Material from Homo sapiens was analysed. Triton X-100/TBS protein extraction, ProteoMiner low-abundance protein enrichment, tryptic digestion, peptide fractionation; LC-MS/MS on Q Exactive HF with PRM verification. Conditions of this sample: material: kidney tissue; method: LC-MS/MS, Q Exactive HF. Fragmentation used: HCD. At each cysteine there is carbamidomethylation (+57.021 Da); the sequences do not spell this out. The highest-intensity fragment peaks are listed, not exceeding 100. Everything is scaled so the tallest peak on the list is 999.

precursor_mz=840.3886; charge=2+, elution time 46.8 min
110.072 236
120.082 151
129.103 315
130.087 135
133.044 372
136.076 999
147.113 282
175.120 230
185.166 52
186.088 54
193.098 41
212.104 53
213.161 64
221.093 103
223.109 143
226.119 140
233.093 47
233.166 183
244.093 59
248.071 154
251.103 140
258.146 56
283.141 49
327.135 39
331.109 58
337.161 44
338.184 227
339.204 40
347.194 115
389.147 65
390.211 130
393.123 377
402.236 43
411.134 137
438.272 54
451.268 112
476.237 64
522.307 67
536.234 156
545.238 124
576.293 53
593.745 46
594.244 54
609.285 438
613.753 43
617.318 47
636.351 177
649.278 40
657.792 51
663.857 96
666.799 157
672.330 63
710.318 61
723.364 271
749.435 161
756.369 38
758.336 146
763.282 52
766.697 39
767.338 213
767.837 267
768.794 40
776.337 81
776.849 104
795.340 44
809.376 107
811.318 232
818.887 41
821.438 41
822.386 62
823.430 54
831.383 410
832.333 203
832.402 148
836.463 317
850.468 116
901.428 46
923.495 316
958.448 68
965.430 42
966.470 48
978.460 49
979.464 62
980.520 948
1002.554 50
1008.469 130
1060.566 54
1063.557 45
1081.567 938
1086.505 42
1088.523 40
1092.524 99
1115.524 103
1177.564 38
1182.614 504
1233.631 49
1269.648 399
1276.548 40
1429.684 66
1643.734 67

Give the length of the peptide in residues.
It contains 15 residues.

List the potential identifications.
1. YSCSTTGSSLNAIYR [99%]

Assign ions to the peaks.
Imm-C(cam) = 133.044, Imm-Y = 136.076, y1 = 175.120, int NA = 186.088, a2 = 223.109, b2-H2O = 233.093, int SC = 248.071, b2 = 251.103, y2 = 338.184, b3-H2O = 393.123, b3 = 411.134, y3 = 451.268, y4 = 522.307, y5 = 636.351, y6 = 749.435, precursor-H2O^2 = 831.383, y7 = 836.463, y8 = 923.495, y9 = 980.520, y10-H2O = 1063.557, y10 = 1081.567, y11 = 1182.614, y12 = 1269.648, y13 = 1429.684

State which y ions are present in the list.
y1, y2, y3, y4, y5, y6, y7, y8, y9, y10, y11, y12 and y13.

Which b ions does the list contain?
b2 and b3.